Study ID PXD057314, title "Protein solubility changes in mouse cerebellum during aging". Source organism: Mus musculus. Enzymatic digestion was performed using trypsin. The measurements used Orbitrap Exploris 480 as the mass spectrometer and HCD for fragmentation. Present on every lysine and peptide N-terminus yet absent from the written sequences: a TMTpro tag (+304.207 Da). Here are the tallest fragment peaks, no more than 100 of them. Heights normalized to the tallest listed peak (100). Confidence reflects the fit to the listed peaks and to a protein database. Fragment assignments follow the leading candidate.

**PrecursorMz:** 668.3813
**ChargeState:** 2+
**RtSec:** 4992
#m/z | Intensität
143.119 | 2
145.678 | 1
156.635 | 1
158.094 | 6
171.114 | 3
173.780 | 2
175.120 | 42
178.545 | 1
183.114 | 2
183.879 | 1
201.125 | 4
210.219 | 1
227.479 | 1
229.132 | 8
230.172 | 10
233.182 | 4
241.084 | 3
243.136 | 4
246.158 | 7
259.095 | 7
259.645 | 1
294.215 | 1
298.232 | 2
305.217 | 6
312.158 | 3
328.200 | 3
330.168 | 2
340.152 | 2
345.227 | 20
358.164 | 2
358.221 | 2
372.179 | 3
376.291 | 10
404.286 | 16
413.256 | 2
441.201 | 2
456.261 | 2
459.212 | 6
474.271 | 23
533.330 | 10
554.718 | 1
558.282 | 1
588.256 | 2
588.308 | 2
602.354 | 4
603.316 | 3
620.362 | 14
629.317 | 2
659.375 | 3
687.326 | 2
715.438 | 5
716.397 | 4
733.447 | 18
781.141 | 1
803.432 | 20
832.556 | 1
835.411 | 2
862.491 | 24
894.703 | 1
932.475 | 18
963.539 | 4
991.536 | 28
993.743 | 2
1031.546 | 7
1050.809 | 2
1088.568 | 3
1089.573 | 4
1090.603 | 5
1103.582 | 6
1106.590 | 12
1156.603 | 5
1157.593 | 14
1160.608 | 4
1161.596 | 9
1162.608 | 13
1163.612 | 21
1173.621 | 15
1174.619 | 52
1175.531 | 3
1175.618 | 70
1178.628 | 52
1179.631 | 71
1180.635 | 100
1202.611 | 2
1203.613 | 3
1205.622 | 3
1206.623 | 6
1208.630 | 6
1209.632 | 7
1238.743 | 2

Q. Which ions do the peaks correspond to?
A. y(1) +R 175.120; y(2) +A 246.158; y(3) +V 345.227; y(4) +E 474.271; y(5) +E 603.316; y(6) +L 716.397; y(7) +S 803.432; y(8) +E 932.475; b(1) +V 404.286; b(2) +E 533.330; b(3) +S 620.362; b(4) +L 733.447; b(5) +E 862.491; b(6) +E 991.536; b(7) +V 1090.603; y(1)-NH3 158.094; y(2)-NH3 229.132; y(3)-NH3 328.200; y(4)-H2O 456.261; b(3)-H2O 602.354; b(4)-H2O 715.438; a(1) 376.291; a(6) 963.539; p-H2O 2+ 659.375; internal ESL-H2O 312.158; internal ESL 330.168; internal EEV-H2O 340.152; internal EEV 358.164; internal LEE 372.179; internal ESLE 459.212; whole tag 305.217

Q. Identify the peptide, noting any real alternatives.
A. VESLEEVAR
Certainty: confident